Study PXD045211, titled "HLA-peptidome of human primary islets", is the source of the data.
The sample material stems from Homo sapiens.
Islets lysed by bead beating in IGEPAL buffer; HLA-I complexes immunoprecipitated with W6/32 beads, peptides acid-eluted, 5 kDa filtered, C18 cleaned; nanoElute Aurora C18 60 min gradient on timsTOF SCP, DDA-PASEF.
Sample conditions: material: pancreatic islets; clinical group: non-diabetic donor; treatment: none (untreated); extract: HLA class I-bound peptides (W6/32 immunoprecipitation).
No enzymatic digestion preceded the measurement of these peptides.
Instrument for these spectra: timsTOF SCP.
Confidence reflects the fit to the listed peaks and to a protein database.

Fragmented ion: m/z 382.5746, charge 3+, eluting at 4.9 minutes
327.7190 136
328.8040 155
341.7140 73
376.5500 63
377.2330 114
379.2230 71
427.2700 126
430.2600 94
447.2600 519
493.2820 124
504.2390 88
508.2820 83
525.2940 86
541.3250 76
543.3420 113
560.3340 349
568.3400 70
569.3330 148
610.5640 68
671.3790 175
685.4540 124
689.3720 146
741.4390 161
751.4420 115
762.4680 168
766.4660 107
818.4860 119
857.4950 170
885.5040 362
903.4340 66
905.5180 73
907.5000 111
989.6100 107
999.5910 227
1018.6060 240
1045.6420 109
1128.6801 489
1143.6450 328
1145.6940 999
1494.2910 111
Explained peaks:
447.26,y4
560.33,y5 +I
689.37,y6 +E
999.59,b9
671.38,y6-H2O
568.34,b5-H2O
569.33,b5-NH3
341.71,b6-NH3(2+)
377.23,b7-NH3(2+)
427.27,b8-H2O(2+)
376.55,p-H2O(3+)
1145.69,p
What it could be:
- KLSKEIATQK [very likely, 90%]
Molecular formula: C50H92N14O16 | Calculated monoisotopic mass: 1144.6816 Da | Precursor mass error: +17.8 ppm | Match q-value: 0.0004 | Stretches of unproven order: K1-K4, A7-Q9